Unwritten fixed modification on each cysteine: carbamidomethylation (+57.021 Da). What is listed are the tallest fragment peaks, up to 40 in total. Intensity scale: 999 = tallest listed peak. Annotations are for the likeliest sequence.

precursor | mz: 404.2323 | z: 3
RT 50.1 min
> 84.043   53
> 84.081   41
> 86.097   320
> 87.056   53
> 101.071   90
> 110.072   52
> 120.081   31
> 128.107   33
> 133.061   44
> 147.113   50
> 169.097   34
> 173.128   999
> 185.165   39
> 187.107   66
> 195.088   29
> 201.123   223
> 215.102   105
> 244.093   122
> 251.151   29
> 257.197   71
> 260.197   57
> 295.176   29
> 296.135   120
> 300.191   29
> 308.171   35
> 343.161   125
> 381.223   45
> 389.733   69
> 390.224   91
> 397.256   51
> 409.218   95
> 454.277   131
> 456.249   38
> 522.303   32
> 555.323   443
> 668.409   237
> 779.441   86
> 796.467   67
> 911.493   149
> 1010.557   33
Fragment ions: 84.043 imm Q-NH3, 84.081 imm K-NH3, 86.097 imm L/I, 101.071 imm Q, 110.072 imm H, 147.113 y1, 173.128 a2, 187.107 int(VD-CO), 195.088 int(GH), 201.123 b2, 215.102 int(VD), 244.093 int(DQ), 251.151 int(HL), 260.197 y2, 296.135 int(TGH), 300.191 b3, 308.171 int(GHL), 343.161 int(VDQ), 389.733 y7-H2O++, 390.224 y7-NH3++, 397.256 y3, 409.218 int(ITGH), 454.277 y4, 456.249 y8++, 555.323 y5, 668.409 y6, 779.441 y7-NH3, 796.467 y7, 911.493 y8, 1010.557 y9
Possible identities:
#1 SLVDQITGHLK (confidence 0.99)
Monoisotopic mass: 1209.6717 Da
Precursor mass error: +2.7 ppm
Bond coverage: 9 of 10
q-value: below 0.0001
From protein: peptidyl-tRNA hydrolase (SMACR_06225, A0A8S8ZMI5)
Order taken from the database: S1-L2

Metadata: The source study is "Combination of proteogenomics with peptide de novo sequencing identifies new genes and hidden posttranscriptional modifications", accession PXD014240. The sample is from Sordaria macrospora. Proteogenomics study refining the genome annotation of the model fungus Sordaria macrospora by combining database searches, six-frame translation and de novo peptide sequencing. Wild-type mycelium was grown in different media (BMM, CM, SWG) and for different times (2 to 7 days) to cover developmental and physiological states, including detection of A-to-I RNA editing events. Sample details: strain: R19027 (wild type); genotype: wild type; genome: PRJNA391581; material: mycelium; time: 7 days; medium: BMM liquid medium; method: trypsin digestion, pH 8. The protein sample was treated with trypsin for digestion.